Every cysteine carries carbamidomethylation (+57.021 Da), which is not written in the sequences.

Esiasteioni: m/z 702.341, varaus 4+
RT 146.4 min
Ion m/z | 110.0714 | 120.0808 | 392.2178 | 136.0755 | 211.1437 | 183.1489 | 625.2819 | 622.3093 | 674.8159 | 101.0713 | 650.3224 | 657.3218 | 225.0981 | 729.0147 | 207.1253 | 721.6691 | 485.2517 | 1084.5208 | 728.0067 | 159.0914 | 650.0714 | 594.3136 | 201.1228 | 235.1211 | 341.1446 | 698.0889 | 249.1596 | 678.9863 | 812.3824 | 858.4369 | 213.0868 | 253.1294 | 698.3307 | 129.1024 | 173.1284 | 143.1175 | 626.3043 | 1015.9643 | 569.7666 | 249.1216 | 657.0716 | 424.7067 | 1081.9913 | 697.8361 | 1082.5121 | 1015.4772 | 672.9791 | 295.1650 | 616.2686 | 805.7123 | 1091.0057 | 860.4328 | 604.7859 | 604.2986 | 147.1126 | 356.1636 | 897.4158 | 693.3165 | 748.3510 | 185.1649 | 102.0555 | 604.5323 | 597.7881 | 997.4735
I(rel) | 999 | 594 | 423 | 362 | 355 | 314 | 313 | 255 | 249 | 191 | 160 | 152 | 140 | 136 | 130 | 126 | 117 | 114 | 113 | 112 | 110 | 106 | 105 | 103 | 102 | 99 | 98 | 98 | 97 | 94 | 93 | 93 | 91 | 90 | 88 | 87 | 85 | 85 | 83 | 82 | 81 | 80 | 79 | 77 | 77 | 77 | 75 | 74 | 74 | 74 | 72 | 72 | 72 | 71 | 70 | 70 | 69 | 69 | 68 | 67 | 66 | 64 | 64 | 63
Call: HSLFHPEDTGQVFQVSHSFPHPLY
Match probability: 0.99
Modified residues: none; Intensity explained: 66%; Taxon: Homo sapiens; Measured neutral mass: 2805.335 Da; Order taken from the database: H1-S2, L3-F4, P6-E7, D8-Q11, S16-H17, S18-F19, P20-H21, L23-Y24
Ion assignments:
101.0713 → imm. Q
102.0555 → imm. E
110.0714 → imm. H
120.0808 → imm. F
136.0755 → imm. Y
173.1284 → internal SL-CO
183.1489 → internal PL-CO
201.1228 → internal SL
207.1253 → internal HP-CO
211.1437 → internal PL
225.0981 → b2
235.1211 → internal HP
295.1650 → y2
392.2178 → y3
424.7067 → b7 2+
485.2517 → b4
594.3136 → a5
604.2986 → b5-H2O
622.3093 → b5
625.2819 → b11 2+
674.8159 → b12 2+
697.8361 → p-H2O 4+
698.0889 → p-NH3 4+
729.0147 → y19 3+
748.3510 → b13 2+
805.7123 → b21 3+
812.3824 → b14 2+
860.4328 → y7
1084.5208 → y9
1091.0057 → b19 2+

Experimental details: The origin of the sample is Homo sapiens. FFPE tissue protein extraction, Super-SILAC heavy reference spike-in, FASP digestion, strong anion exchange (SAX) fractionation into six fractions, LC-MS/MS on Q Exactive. Conditions of this sample: material: prostate tissue (FFPE radical prostatectomy); extract: whole cell protein extract, SAX fractionated; method: Super-SILAC spike-in reference, Q Exactive. Tandem mass spectra were obtained by HCD.